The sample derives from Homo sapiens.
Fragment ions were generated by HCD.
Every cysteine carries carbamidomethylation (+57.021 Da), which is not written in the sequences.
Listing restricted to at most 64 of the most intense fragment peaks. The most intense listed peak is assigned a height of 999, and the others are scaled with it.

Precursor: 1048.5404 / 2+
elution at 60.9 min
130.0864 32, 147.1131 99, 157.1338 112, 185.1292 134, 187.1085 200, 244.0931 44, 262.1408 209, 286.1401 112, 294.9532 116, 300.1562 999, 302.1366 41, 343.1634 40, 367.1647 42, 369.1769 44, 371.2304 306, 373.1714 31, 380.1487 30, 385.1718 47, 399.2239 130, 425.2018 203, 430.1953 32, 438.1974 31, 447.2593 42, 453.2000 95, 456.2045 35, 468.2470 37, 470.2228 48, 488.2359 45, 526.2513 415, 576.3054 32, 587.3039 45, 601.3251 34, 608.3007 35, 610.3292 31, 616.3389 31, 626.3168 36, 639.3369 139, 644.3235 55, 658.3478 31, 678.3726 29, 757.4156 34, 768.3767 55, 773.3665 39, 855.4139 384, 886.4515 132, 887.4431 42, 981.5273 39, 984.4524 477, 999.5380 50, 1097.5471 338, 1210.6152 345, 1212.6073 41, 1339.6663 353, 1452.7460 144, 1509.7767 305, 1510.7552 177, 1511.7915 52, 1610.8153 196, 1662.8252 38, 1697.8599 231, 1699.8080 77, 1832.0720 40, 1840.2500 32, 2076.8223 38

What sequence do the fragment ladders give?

Neutral mass 2095.066 Da (precursor m/z 1048.5404, 2+).

y ions in order from the C-terminus, measured from water plus a proton (19.018):
y1 147.1131: +128.0953 = K
y2 262.1408: +115.0277 = D
y3 425.2018: +163.0610 = Y
y4 526.2513: +101.0495 = T
y5 639.3369: +113.0856 = L/I
y6 768.3767: +129.0398 = E
y7 855.4139: +87.0372 = S
y8 984.4524: +129.0385 = E
y9 1097.5471: +113.0947 = L/I
y10 1210.6152: +113.0681 = L/I
y11 1339.6663: +129.0511 = E
y12 1452.7460: +113.0797 = L/I
y13 1509.7767: +57.0307 = G
y14 1610.8153: +101.0386 = T
y15 1697.8599: +87.0446 = S
Delta (MH+ - last y): 398.21 = an open gap

For the b series, read from the N-terminus and start from a proton (1.007):
b2 185.1292: +184.1219 = maybe A + L/I; order not shown
b3 300.1562: +115.0270 = D
b4 399.2239: +99.0677 = V
b6 587.3039: +188.0800 = maybe G + M, or S + T; order not shown
b7 644.3235: +57.0196 = G
b8 757.4156: +113.0921 = L/I
b9 886.4515: +129.0359 = E
b10 999.5380: +113.0865 = L/I

The steps fix {184.1219}DVSTGLELLESELTYDK, where a mass stands for residues that they leave open. I and L are not distinguished.

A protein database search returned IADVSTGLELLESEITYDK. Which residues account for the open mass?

- IA: calculated 184.121, observed 184.1219
The whole peptide comes to 2095.057 Da, against 2095.066 measured.

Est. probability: 99%
Peak identities:
y1-NH3 130.0864
y1 147.1131
a2 157.1338
b2 185.1292
int. VS 187.1085
y2 262.1408
int. ADV 286.1401
b3 300.1562
int. DVS 302.1366
a4 371.2304
int. ADVS 373.1714
int. TYD 380.1487
b4 399.2239
y3 425.2018
b5-H2O 468.2470
y4 526.2513
b6 587.3039
b7-H2O 626.3168
y5 639.3369
b7 644.3235
b8 757.4156
y6 768.3767
y7 855.4139
b9 886.4515
b10-H2O 981.5273
y8 984.4524
b10 999.5380
y9 1097.5471
y10 1210.6152
y11 1339.6663
y12 1452.7460
y13 1509.7767
y14 1610.8153
y15 1697.8599